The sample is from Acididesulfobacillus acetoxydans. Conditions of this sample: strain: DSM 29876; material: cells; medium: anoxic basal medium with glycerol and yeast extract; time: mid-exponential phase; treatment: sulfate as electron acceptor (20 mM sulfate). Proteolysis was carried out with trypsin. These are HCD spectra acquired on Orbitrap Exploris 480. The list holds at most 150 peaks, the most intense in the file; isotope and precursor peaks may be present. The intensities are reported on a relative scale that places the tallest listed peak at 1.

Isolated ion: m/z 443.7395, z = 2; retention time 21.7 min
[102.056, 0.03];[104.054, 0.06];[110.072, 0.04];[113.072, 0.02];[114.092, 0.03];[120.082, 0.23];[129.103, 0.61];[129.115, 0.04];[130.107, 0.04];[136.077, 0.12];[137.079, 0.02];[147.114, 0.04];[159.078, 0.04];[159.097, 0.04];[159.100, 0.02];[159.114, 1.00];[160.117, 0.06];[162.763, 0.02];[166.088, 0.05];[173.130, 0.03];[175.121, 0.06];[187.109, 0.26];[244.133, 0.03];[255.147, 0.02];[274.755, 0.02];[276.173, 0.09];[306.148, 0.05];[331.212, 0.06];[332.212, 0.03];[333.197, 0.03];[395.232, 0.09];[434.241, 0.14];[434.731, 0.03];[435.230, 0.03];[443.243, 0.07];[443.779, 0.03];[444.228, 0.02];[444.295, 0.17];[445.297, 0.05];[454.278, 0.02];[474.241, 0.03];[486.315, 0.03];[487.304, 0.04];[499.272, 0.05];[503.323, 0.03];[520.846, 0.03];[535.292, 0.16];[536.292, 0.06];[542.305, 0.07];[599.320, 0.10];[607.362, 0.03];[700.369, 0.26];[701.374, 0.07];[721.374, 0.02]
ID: SVTGFKTF (very strong)
Theoretical neutral mass: 885.4596 Da
Error: +5.4 ppm
Matched intensity: 55%
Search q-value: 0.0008
Taxon: Acididesulfobacillus acetoxydans
Measured neutral mass: 885.464 Da
Peak labels: y1 at 166.088, y3 at 395.232, y4 at 542.305, y5 at 599.320, y6 at 700.369, b2 at 187.109, b5-H2O at 474.241, a2 at 159.114, precursor-H2O++ at 434.731, precursor-NH3++ at 435.230, int TG at 159.078, int FK at 276.173, int TGF at 306.148, int GFK at 333.197, int TGFK at 434.241, imm(F) at 120.082, a2 isotope at 160.117, y6 isotope at 701.374